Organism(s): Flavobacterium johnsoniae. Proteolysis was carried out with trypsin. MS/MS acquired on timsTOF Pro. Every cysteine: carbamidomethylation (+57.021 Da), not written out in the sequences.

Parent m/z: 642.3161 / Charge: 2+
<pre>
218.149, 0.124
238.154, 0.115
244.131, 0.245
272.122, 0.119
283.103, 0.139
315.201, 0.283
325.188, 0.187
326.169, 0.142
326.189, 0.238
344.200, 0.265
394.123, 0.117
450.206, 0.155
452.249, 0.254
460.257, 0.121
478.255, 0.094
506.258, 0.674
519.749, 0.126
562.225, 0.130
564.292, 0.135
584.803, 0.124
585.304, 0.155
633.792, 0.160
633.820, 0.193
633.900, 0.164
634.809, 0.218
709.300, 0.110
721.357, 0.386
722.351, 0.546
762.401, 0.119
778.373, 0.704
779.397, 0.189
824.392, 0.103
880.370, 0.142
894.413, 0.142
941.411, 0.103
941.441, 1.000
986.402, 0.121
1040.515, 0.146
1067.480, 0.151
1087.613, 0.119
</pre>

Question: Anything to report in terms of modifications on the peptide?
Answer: Yes. Modification list: deamidation on N8.

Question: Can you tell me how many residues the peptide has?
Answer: 12 residues in total.

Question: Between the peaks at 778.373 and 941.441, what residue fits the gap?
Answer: The gap amounts to 163.068; the matching residue is tyrosine (Y) at residue mass 163.063.

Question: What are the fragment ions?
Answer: 218.149: y2 +AK, 452.249: y4 +AY, 721.357: y7 +PGN[+0.9840], 778.373: y8 +G, 941.441: y9 +Y, 1040.515: y10 +V, 584.803: y11²⁺ +K, 244.131: b2 +DK, 506.258: b4 +VY, 325.188: b3-H2O, 326.169: b3-NH3, 315.201: a3, 633.792: precursor-NH3²⁺, 585.304: y11²⁺+i

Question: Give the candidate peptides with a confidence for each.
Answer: DKVYGPGN[+0.9840]AYAK
Confidence: fairly high, 95%

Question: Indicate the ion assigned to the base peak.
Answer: What appears at m/z 941.441 is y9, namely the last 9 residues (YGPGNAYAK), charge 1+.

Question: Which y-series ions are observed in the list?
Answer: y2, y4, y7, y8, y9, y10 and y11.

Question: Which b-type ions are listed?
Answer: b2 and b4.